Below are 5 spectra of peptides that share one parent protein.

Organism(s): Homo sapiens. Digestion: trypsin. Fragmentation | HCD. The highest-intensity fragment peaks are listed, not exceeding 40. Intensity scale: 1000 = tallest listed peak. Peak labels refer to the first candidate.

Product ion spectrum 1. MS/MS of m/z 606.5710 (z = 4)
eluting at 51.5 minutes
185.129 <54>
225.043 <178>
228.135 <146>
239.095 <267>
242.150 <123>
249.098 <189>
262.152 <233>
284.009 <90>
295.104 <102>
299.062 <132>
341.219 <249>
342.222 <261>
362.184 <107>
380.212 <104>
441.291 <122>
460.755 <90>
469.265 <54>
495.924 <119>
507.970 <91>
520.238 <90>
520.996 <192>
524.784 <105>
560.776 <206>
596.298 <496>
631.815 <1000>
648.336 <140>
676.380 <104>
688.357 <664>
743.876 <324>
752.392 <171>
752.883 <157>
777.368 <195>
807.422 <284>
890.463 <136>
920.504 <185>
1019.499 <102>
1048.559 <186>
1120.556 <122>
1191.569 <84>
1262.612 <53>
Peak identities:
  262.152 y_2
  520.238 y_4
  648.336 y_5
  777.368 y_6
  890.463 y_7
  1019.499 y_8
  1120.556 y_9
  560.776 y_9²⁺
  1191.569 y_10
  596.298 y_10²⁺
  1262.612 y_11
  631.815 y_11²⁺
  688.357 y_12²⁺
  752.392 y_13²⁺
  249.098 b_2
  362.184 b_3
  676.380 b_6
  807.422 b_7
  920.504 b_8
  460.755 b_8²⁺
  1048.559 b_9
  524.784 b_9²⁺
  743.876 y_13-NH3²⁺
  185.129 int. IA
  242.150 int. LQ
Best match: (pyro)-QHLKSVMLQIAATELEKEESR, 99%

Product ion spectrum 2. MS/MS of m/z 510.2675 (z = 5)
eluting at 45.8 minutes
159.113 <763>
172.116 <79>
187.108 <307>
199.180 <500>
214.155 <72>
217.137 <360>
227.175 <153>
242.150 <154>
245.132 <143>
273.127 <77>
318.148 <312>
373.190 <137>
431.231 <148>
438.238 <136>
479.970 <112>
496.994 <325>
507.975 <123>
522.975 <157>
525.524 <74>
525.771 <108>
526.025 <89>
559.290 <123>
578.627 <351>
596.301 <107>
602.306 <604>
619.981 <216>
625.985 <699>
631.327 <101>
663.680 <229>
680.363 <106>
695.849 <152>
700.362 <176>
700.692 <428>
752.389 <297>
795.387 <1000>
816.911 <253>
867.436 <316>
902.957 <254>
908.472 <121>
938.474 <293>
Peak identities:
  438.238 y_7²⁺
  631.327 y_10²⁺
  695.849 y_11²⁺
  752.389 y_12²⁺
  816.911 y_13²⁺
  867.436 y_14²⁺
  578.627 y_14³⁺
  902.957 y_15²⁺
  602.306 y_15³⁺
  938.474 y_16²⁺
  625.985 y_16³⁺
  663.680 y_17³⁺
  187.108 b_2
  318.148 b_3
  431.231 b_4
  559.290 b_5
  159.113 a_2
  214.155 int. LQ-CO
  217.137 int. ML-CO
  242.150 int. LQ
  245.132 int. ML
  373.190 int. MLQ
Best match: SVMLQIAATELEKEESRREAEK, 99%

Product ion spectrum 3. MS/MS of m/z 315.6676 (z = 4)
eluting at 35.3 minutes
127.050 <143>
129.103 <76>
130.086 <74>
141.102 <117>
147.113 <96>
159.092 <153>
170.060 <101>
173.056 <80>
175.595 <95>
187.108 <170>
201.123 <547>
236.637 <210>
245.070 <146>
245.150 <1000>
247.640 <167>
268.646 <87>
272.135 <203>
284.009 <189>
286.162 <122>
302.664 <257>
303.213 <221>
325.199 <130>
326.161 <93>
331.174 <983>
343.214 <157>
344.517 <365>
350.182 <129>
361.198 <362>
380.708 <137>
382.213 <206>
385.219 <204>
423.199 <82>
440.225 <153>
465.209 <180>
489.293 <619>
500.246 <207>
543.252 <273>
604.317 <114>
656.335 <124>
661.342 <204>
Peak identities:
  147.113 y_1
  303.213 y_2
  489.293 y_3
  245.150 y_3²⁺
  604.317 y_4
  302.664 y_4²⁺
  661.342 y_5
  331.174 y_5²⁺
  380.708 y_6²⁺
  344.517 y_8³⁺
  382.213 y_9³⁺
  385.219 b_3
  500.246 b_4
  656.335 b_6
  129.103 y_1-H2O
  130.086 y_1-NH3
  236.637 y_3-NH3²⁺
  201.123 a_2
  173.056 int. GD
  272.135 int. RD
  159.092 imm. W
Best match: DLRDVGDWRK, 99%

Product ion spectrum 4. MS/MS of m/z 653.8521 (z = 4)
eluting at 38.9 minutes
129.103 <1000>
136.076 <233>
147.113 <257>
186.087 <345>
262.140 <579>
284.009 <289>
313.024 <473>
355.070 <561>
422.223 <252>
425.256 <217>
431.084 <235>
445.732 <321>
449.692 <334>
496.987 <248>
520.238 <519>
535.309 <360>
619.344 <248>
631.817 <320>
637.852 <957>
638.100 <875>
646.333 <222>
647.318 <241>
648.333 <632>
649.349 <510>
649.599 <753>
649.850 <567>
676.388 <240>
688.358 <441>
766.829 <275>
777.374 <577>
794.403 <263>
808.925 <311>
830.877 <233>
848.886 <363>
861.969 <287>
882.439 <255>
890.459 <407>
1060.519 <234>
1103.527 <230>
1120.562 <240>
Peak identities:
  520.238 y_4
  648.333 y_5
  777.374 y_6
  890.459 y_7
  445.732 y_7²⁺
  1120.562 y_9
  631.817 y_11²⁺
  688.358 y_12²⁺
  808.925 y_14²⁺
  882.439 y_15²⁺
  422.223 b_3
  535.309 b_4
  425.256 b_7²⁺
  619.344 b_10²⁺
  861.969 b_15²⁺
  1103.527 y_9-NH3
  637.852 precursor-CH4SO⁴⁺
  649.349 precursor-H2O⁴⁺
  649.599 precursor-NH3⁴⁺
  638.100 precursor-CH4SO⁴⁺ 13C
  649.850 precursor-NH3⁴⁺ 13C
Best match: RQHLKSVM(ox)LQIAATELEKEESR, 99%

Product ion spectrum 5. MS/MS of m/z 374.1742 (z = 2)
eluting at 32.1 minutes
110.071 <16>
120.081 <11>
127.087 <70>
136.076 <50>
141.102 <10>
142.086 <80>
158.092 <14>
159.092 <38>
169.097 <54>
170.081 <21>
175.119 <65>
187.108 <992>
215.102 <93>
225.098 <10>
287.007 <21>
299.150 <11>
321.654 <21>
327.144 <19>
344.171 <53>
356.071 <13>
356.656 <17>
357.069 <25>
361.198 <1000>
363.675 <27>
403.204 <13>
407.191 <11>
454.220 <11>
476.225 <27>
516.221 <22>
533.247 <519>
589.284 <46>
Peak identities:
  175.119 y_1
  361.198 y_2
  476.225 y_3
  533.247 y_4
  215.102 b_2
  158.092 y_1-NH3
  344.171 y_2-NH3
  516.221 y_4-NH3
  187.108 a_2
  159.092 imm. W
Best match: DVGDWR, 95%

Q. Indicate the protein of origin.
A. Troponin I, fast skeletal muscle (TNNI2, P48788).

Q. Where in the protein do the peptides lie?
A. RQHLKSVMLQIAATELEKEESR (15-36), QHLKSVMLQIAATELEKEESR (16-36), SVMLQIAATELEKEESRREAEK (20-41), DLRDVGDWRK (154-163), DVGDWR (157-162).

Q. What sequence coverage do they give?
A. 20%, that is 37 of 182 residues.